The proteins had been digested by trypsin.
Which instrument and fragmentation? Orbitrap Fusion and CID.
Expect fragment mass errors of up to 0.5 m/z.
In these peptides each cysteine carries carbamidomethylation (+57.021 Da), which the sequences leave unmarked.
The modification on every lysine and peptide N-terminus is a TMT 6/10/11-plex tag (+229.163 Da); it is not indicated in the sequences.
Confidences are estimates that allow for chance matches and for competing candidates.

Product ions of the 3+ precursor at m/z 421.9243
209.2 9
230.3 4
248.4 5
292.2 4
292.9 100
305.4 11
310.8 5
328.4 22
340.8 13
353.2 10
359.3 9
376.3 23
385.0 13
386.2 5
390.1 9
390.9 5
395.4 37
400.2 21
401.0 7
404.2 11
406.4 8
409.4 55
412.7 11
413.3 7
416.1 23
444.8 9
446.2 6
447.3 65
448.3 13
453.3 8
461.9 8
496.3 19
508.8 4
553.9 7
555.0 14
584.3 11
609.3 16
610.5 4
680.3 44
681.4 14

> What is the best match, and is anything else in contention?
  EHLAHAK, probability 0.99

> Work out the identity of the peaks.
292.9 y3^2; 305.4 b3^2; 328.4 y4^2; 340.8 b4^2; 359.3 b1 or y1-NH3; 376.3 y1; 385.0 y5^2; 400.2 b5-H2O^2; 409.4 b5^2; 416.1 precursor-H2O^3; 444.8 b6^2; 447.3 y2; 448.3 y2 M+1; 453.3 y6^2; 496.3 b2; 584.3 y3; 609.3 b3; 610.5 b3 M+1; 680.3 b4; 681.4 b4 M+1

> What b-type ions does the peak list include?
b2, b3, b4, b5 and b6.

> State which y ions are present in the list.
y1, y2, y3, y4, y5 and y6.

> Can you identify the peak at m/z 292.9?
m/z 292.9, ion y3^2, the last 3 residues (HAK), charge 2+.

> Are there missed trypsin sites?
No, none.